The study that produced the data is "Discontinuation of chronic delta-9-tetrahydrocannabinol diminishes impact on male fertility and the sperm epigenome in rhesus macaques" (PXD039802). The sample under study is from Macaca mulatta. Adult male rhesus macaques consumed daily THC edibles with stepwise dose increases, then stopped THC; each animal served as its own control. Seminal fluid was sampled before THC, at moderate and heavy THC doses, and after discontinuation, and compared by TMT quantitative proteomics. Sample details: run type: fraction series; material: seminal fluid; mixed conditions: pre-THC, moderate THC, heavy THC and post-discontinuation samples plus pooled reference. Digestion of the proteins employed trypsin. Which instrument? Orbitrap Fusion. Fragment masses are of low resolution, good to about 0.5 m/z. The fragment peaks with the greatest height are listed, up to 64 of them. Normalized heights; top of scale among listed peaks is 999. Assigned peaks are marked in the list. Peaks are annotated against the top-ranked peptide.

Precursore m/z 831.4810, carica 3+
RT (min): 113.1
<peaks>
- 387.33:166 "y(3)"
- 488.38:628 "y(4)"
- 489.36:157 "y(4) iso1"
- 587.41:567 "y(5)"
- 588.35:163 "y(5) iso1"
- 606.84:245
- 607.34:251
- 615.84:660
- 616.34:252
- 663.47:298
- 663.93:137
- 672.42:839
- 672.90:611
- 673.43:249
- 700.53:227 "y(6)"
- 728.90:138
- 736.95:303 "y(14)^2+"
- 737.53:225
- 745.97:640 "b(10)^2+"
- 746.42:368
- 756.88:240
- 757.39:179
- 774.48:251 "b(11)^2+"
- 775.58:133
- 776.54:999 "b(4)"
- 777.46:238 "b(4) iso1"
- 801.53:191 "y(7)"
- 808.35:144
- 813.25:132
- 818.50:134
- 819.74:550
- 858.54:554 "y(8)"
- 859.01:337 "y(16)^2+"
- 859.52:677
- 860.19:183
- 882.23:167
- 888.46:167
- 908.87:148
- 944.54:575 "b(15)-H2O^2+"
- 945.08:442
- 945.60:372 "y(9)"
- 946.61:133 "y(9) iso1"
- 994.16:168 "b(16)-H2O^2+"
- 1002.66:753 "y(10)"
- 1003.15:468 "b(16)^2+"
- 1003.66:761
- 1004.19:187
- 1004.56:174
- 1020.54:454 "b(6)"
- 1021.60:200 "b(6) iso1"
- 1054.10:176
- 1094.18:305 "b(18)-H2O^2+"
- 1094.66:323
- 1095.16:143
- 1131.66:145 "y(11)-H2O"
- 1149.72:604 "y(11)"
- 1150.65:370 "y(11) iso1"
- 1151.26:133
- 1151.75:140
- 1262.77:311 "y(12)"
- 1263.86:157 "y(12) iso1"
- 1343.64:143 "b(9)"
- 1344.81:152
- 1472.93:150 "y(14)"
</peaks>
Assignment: [TMTpro]-LEQTPM[Oxidation]PIIFGSGTLVTVLR (confidence 99%)
Modifications: a TMTpro tag on the N-terminus and oxidation on M6
Monoisotopic mass: 2491.4045 Da
Precursor mass error: +6.7 ppm
Cleavages seen: 12 of 19
Order not fixed by the main ion series: L1-T4, P5-M6, P7-I8, V18-R20